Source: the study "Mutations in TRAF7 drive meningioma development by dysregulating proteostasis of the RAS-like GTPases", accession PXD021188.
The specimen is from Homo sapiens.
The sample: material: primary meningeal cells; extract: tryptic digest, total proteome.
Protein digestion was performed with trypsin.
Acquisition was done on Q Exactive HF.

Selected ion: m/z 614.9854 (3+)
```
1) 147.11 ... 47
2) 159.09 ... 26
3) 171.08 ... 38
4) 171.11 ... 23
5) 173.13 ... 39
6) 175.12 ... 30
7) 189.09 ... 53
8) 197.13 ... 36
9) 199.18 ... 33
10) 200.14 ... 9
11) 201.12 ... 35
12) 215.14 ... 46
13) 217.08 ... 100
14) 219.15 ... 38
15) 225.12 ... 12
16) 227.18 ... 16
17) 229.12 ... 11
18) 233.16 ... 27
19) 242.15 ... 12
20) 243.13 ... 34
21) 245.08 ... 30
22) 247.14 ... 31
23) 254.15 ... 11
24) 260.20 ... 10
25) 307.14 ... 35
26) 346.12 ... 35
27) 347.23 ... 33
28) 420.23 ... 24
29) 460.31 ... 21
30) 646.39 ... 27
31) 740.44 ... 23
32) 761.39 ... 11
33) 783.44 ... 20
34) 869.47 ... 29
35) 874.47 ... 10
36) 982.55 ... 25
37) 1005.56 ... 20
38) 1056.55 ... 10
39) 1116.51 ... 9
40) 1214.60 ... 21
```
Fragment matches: 147.11: y1+ +K, 260.20: y2+ +L, 347.23: y3+ +S, 460.31: y4+ +I, 646.39: y5+ +W, 783.44: y6+ +H, 1056.55: y8+ +SW, 217.08: b2+ +TD, 346.12: b3+ +E, 189.09: a2+, 242.15: internal GLA, 159.09: imm(W)
Call: TDELGLASSWHWISLK (secure, 99%)
Modified residues: none; Molecular formula: C85H127N21O25; Precursor error: +1.7 ppm; Intensity explained: 36%; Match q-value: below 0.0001; From protein: Kinetochore-associated protein 1 (KNTC1, P50748); Residues: 659-674; Protein's organism: Homo sapiens; Order not shown by the fragments: T1-D2, L4-S8, S9-W10